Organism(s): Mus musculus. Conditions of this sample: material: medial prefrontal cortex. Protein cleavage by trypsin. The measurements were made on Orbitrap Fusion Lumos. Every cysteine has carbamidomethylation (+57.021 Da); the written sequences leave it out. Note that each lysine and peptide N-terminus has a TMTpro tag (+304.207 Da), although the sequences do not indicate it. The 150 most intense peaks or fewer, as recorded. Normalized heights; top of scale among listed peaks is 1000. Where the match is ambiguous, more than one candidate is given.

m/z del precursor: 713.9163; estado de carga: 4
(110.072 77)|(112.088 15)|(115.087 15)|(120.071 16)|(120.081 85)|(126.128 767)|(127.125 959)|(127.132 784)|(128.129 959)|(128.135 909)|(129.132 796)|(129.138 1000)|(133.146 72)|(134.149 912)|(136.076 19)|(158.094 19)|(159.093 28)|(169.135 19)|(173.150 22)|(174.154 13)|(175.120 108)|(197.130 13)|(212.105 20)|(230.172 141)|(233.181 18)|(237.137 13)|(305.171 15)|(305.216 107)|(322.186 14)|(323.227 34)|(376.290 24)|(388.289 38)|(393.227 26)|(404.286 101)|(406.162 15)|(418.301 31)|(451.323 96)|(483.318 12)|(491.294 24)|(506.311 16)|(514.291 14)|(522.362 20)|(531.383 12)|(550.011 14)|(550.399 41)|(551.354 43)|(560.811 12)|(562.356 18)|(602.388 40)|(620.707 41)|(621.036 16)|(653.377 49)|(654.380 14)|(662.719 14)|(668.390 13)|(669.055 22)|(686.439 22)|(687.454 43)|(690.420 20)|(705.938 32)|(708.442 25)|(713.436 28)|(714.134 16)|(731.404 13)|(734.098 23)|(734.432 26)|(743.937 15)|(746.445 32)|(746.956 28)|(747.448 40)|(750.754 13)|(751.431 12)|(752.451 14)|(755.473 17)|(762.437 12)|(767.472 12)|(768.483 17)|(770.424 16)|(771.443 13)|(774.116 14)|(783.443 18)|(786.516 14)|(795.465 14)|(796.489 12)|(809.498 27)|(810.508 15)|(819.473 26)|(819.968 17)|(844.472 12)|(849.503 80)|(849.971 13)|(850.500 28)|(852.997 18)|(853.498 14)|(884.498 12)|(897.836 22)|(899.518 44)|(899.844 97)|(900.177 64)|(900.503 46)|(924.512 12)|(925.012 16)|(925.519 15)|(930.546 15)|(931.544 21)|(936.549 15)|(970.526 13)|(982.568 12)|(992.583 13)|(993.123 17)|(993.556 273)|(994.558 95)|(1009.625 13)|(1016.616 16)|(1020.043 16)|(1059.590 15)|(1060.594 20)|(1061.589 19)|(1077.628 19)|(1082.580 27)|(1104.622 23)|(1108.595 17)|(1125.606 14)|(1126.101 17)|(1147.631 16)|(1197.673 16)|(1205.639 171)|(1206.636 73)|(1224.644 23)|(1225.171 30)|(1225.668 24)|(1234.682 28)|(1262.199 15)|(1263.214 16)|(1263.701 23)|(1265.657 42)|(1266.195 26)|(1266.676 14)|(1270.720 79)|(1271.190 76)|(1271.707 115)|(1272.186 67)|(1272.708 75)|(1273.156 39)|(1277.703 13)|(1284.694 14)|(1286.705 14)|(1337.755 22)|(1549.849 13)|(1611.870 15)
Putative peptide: WKYEKPDGSPVFIAFR (0.99)
Modifications: only the fixed ones; Chemical formula: C118[13C]21H209N25[15N]6O32; Mass error: +5.4 ppm; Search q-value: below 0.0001; Protein: CD166 antigen (Alcam, Q61490); Organism: Mus musculus; Measured neutral mass: 2851.636 Da
Interpreted peaks:
112.088	immonium R-NH3
120.081	immonium F
126.128	tag reporter
127.125	tag reporter
127.132	tag reporter
128.129	tag reporter
128.135	tag reporter
129.132	tag reporter
129.138	tag reporter
133.146	tag reporter
134.149	tag reporter
136.076	immonium Y
158.094	y1-NH3
159.093	immonium W
175.120	y1
305.216	tag ion
322.186	y2
393.227	y3
491.294	b1
506.311	y4
550.011	b5+++
620.707	b7+++
621.036	b7+++ isotope
653.377	y5
654.380	y5 isotope
734.098	b11+++
734.432	b11+++ isotope
752.451	y6
819.473	y12++
819.968	y12++ isotope
849.503	y7
850.500	y7 isotope
930.546	b7++
936.549	y8
993.556	y9
994.558	y9 isotope
1108.595	y10
1205.639	y11
1206.636	y11 isotope